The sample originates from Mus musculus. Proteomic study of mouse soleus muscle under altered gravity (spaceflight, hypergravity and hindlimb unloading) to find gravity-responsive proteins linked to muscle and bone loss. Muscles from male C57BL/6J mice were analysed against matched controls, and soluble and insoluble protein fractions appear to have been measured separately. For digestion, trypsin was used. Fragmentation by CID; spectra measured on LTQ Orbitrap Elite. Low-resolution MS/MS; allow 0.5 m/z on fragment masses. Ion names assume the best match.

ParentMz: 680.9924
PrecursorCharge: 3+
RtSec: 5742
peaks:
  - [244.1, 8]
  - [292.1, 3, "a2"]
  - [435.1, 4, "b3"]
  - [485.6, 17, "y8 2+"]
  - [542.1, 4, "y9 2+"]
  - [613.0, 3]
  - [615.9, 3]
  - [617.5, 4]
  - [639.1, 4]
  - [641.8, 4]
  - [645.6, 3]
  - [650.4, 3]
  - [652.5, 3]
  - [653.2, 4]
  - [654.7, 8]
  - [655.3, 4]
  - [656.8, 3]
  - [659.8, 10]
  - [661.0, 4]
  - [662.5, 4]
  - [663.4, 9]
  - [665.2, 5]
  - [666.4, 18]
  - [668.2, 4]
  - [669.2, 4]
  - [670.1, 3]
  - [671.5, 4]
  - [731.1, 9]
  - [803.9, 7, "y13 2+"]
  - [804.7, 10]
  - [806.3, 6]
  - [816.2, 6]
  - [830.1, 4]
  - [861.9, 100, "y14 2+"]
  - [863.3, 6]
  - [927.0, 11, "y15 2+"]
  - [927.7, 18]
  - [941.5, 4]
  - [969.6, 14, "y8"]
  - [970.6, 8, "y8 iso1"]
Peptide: [Carbamidomethyl]-MMDFETFLPM[Oxidation]LQHISK, very low, 25% or M[Carbamidomethyl]MDFETFLPM[Oxidation]LQHISK, very low, 10%
Same sequence; the site is what is uncertain.
Precursor neutral mass: 2039.955 Da